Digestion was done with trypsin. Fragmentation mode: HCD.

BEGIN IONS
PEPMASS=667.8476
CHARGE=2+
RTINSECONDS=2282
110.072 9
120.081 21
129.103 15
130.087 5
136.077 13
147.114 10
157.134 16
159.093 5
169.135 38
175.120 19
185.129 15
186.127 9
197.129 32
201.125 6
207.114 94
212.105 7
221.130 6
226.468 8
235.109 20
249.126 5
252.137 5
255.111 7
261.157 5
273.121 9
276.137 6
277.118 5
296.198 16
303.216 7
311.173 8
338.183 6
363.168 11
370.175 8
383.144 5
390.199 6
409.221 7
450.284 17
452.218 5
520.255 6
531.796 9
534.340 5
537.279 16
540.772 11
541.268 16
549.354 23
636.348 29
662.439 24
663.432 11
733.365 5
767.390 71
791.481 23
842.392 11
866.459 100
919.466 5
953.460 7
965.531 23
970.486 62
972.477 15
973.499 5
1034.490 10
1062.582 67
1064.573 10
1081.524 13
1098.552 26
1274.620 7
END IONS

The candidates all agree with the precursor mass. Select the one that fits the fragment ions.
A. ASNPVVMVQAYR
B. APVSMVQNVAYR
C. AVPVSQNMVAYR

The answer is ASNPVVMVQAYR, option A.

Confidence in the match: firm, 99%
Annotated peaks: y7 (866.46) | y6 (767.39) | y9 (1062.58) | y5 (636.35) | y8 (965.53) | y1 (175.12) | int. PVV (296.20) | y4 (537.28) | Imm-Y (136.08) | int. QAY (363.17) | b3 (273.12) | y9(2+) (531.80) | b4 (370.18) | int. NPV (311.17) | y3 (409.22) | b3-H2O (255.11) | y4-NH3 (520.26) | y2 (338.18) | b5-NH3 (452.22)